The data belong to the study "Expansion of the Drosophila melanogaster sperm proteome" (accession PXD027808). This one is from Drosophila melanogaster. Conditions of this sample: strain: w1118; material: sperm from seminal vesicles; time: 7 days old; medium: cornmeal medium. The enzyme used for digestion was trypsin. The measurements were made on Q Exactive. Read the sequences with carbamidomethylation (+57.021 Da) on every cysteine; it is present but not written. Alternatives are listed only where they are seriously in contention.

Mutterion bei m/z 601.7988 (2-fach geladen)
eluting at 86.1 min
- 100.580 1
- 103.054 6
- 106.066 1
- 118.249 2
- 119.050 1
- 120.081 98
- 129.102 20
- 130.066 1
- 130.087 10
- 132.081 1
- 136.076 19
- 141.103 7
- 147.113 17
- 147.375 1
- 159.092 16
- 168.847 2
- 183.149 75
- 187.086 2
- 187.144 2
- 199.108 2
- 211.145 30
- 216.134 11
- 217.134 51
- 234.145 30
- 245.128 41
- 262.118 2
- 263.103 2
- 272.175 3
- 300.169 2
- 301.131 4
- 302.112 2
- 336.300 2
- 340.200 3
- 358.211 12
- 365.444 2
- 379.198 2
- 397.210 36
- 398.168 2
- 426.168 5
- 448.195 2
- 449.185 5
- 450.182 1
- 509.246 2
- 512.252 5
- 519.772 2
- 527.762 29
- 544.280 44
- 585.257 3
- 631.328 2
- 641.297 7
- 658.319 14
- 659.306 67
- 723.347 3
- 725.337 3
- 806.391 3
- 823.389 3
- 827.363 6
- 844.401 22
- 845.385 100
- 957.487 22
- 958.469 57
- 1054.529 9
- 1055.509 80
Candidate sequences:
* FPLWN[+0.9840]FYSK, probability 98%
Formula: C62H79N11O14
Theoretical neutral mass: 1201.5808 Da
Precursor error: +1.9 ppm
Intensity explained: 77%
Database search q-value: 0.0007
Protein: Cytosol aminopeptidase (S-Lap1, Q9VSM6)
Position in protein: 461-469
Organism: Drosophila melanogaster
Annotation: y1 = 147.113 | y2 = 234.145 | y3 = 397.210 | y4 = 544.280 | y6 = 845.385 | y7 = 958.469 | y8 = 1055.509 | b2 = 245.128 | b3 = 358.211 | b6 = 806.391 | y1-H2O = 129.102 | y1-NH3 = 130.087 | y2-H2O = 216.134 | y3-H2O = 379.198 | y6-H2O = 827.363 | b3-H2O = 340.200 | a2 = 217.134 | int PL-CO = 183.149 | int PL = 211.145 | int N[+0.9840]F = 263.103 | int LW-CO = 272.175 | int LW = 300.169 | int WN[+0.9840] = 302.112 | int N[+0.9840]FY = 426.168 | int WN[+0.9840]F = 449.185 | int PLWN[+0.9840] = 512.252 | imm(F) = 120.081 | imm(Y) = 136.076 | imm(W) = 159.092